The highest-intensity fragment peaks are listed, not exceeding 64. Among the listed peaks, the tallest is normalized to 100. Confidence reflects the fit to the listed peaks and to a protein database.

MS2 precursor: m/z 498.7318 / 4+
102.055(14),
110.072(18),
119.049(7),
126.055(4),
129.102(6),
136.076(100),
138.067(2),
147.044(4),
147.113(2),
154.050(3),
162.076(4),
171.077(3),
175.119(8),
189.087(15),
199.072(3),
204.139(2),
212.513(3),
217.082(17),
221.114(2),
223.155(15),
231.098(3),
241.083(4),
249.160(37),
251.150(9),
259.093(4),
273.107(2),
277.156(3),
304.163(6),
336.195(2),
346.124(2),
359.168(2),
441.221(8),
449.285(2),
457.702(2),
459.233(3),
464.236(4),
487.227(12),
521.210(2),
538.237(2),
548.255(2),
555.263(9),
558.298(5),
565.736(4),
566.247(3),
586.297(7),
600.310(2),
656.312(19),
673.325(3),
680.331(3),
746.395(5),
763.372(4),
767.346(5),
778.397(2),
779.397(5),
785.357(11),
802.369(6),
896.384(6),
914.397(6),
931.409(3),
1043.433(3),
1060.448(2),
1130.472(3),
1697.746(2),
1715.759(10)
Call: YISRDQVSEEETNHER
Match probability: 0.99
Modified residues: none; Chemical formula: C81H126N26O33; Calculated mass: 1990.8981 Da; Precursor error: +0.0 ppm; Intensity explained: 74%; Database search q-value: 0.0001; Protein: Elongation factor Ts (tsf, P80700); Organism: Bacillus subtilis; Precursor neutral mass: 1990.898 Da
Annotated peaks: imm E at 102.055 | imm H at 110.072 | imm Y at 136.076 | y1 at 175.119 | internal SE-CO at 189.087 | internal SE-H2O at 199.072 | internal SE at 217.082 | y3²⁺ at 221.114 | internal ET at 231.098 | internal EE-H2O at 241.083 | a2 at 249.160 | internal EE at 259.093 | b2 at 277.156 | y2 at 304.163 | a3 at 336.195 | internal SEE at 346.124 | internal SRD at 359.168 | y3 at 441.221 | y7²⁺ at 457.702 | internal SRDQ at 487.227 | y4-NH3 at 538.237 | y4 at 555.263 | y9²⁺ at 565.736 | y5 at 656.312 | b6 at 763.372 | y6-H2O at 767.346 | y6 at 785.357 | y7-H2O at 896.384 | y7 at 914.397 | y8 at 1043.433 | y9 at 1130.472 | y14-H2O at 1697.746 | y14 at 1715.759

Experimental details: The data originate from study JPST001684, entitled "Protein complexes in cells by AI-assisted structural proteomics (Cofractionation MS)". Sampled organism(s): Bacillus subtilis subsp. subtilis str. 168. Conditions of this sample: strain: 168. Digestion of the proteins employed trypsin. Instrument used: Q Exactive.